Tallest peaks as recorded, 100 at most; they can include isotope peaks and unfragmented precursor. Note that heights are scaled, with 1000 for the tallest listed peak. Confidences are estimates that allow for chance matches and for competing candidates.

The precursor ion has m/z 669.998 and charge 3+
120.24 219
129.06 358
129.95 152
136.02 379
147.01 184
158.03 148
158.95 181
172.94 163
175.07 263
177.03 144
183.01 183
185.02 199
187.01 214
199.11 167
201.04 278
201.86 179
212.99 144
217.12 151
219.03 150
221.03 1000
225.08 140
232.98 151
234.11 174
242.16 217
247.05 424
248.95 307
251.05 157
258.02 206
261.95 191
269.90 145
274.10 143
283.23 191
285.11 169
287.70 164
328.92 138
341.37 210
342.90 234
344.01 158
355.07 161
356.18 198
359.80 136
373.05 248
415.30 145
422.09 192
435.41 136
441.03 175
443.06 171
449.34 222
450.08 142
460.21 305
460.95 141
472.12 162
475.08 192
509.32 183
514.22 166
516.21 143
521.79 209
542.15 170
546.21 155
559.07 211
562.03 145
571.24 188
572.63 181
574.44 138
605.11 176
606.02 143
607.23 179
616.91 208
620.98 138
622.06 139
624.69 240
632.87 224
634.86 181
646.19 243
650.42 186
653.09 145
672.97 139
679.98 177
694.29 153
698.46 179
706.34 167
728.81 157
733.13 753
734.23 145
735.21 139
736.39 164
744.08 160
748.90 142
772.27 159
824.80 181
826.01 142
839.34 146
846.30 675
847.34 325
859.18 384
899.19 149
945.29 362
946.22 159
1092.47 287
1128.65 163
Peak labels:
m/z 175.07: y1
m/z 373.05: y3
m/z 460.21: y4
m/z 559.07: y5
m/z 646.19: y6
m/z 733.13: y7
m/z 846.30: y8
m/z 945.29: y9
m/z 1092.47: y10
m/z 744.08: y14^2
m/z 859.18: y16^2
m/z 258.02: y2-18
m/z 562.03: b5-17
m/z 136.02: imm(Y)
m/z 734.23: y7 isotope
m/z 847.34: y8 isotope
m/z 946.22: y9 isotope
Best candidate: QYN(+0.98)DGLSHFVISSVSPTR (high, 90%); alternatively Q(+0.98)YNDGLSHFVISSVSPTR (very low, 5%)
Monoisotopic mass: 2006.9698 Da | Matched intensity: 25% | Cleavages seen: 11 of 17 | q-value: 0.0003 | From protein: Laminin subunit alpha-4 (LAMA4, Q16363) | Protein positions: 1306-1323 | Taxon: Homo sapiens

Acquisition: The origin of the sample is Homo sapiens. The protease here was trypsin. Which instrument? Orbitrap Fusion Lumos. Fragment tolerance: 0.5 m/z.